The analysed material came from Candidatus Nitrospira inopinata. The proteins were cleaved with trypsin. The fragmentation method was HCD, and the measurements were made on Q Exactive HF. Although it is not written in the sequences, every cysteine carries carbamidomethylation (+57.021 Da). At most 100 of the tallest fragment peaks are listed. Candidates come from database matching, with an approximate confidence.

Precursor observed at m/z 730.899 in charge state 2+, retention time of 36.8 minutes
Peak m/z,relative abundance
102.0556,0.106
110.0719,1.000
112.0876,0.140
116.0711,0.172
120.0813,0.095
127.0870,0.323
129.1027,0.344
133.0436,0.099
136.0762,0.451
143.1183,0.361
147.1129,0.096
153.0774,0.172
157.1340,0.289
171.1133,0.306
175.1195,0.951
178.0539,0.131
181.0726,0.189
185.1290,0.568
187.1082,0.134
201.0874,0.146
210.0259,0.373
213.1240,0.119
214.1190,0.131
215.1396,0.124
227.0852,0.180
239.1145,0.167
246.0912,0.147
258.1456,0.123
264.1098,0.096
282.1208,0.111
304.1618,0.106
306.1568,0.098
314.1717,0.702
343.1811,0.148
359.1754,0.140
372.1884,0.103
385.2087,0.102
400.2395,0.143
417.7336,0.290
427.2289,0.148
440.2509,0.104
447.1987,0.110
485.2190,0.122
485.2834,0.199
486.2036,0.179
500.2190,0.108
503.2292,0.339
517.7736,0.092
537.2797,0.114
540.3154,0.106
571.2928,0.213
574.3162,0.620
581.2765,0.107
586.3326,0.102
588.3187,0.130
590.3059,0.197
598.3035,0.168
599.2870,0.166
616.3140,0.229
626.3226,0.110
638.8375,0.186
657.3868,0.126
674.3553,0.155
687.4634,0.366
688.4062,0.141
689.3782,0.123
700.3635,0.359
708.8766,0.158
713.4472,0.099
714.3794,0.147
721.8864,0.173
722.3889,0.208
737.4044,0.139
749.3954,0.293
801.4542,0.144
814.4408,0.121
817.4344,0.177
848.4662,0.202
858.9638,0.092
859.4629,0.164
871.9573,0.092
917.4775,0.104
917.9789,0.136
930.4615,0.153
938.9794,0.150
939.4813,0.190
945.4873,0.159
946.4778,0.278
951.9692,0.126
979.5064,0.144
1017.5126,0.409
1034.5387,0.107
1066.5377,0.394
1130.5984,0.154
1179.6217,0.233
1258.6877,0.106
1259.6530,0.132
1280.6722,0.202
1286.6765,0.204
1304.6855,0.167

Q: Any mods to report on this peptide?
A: No modifications to list.

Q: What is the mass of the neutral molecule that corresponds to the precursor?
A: The value is 1459.783 Da, the product of (m/z − 1.00728) and 2.

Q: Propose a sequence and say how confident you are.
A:
- LAELAEQVFRER (confidence 99%)

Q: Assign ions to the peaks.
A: imm(E) 102.0556, imm(R-NH3) 112.0876, imm(F) 120.0813, a2 157.1340, y1 175.1195, b2 185.1290, y2 304.1618, b3 314.1717, int. AELA 385.2087, y6++ 417.7336, y8++ 517.7736, y9++ 574.3162, y4-NH3 590.3059, y10++ 638.8375, y11++ 674.3553, y5-NH3 689.3782, p-H2O++ 721.8864, p-NH3++ 722.3889, y6-NH3 817.4344, y7-H2O 945.4873, y7-NH3 946.4778, y8-NH3 1017.5126, y8 1034.5387, y9-NH3 1130.5984, a11 1258.6877, b11 1286.6765

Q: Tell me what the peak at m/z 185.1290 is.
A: The peak at m/z 185.1290 is b2: the first 2 residues (LA), charge 1+.